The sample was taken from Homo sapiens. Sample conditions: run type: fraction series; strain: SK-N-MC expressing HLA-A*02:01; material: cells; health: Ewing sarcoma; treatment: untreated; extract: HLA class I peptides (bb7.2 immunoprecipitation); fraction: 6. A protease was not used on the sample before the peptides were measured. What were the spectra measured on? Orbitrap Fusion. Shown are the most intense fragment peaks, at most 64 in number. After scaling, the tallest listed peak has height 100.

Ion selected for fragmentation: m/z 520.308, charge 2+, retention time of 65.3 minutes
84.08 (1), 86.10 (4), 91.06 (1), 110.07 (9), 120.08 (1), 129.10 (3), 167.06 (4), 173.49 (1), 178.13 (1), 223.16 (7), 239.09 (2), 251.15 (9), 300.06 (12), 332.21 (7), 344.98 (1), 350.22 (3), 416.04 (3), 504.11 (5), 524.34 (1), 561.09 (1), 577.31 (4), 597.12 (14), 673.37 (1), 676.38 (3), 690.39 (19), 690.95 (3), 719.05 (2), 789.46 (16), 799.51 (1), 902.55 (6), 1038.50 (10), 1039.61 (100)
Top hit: HLVPASFRL
Reliability: 0.90
Modified residues: none
Backbone bonds with an ion: 3 of 8
Organism: Homo sapiens
Residues the ladder does not order: P4-L9
Labelled peaks:
- 690.39: y6
- 789.46: y7
- 902.55: y8
- 251.15: b2
- 350.22: b3
- 673.37: y6-NH3
- 332.21: b3-H2O
- 223.16: a2
- 1039.61: parent
- 86.10: imm. L/I
- 110.07: imm. H
- 120.08: imm. F